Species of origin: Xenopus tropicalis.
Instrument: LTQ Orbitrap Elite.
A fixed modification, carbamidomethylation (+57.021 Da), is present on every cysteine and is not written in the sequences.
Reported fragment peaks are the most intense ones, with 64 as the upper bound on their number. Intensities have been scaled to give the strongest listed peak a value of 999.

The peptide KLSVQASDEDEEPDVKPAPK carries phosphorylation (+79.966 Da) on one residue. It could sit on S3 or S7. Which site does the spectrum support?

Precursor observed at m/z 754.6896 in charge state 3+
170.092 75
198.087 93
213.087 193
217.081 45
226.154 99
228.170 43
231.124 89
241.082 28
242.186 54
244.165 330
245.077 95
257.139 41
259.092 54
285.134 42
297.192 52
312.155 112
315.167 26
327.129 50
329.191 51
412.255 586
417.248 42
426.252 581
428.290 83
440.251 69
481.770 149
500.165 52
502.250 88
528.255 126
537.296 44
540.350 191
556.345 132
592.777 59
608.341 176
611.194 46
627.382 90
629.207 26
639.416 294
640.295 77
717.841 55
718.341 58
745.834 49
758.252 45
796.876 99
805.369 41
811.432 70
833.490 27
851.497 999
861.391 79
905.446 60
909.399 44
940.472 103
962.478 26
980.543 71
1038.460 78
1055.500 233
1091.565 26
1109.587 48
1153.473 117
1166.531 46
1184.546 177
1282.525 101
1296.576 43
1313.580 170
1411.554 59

S7 accounts for b4 at 428.290, b5 at 556.345 and b6 at 627.382, which S3 cannot do. The modification is assigned to S7: KLSVQAS[Phospho]DEDEEPDVKPAPK.

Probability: 99%
Fragment assignments:
851.497: y8
412.255: y4
426.252: y8^2
244.165: y2
639.416: y6
1055.500: b10-98
213.087: internal PD
540.350: y5
1184.546: b11-98
608.341: internal PDVKPA
1313.580: b12-98
481.770: y9-18^2
556.345: b5
528.255: b10-98^2
1153.473: b10
312.155: internal PDV
940.472: b9-98
1282.525: b11
226.154: y2-18
245.077: internal DE
627.382: b6
428.290: b4
1038.460: b9
980.543: y9
811.432: b8-98
440.251: internal PDVK
1411.554: b12
592.777: b11-98^2
242.186: b2
259.092: internal EE
297.192: y3-18
1109.587: y10
217.081: internal DE-28
537.296: internal PDVKP
909.399: b8
228.170: internal VK
417.248: y8-18^2
241.082: internal EE-18
833.490: y8-18
315.167: internal SVQ
1091.565: y10-18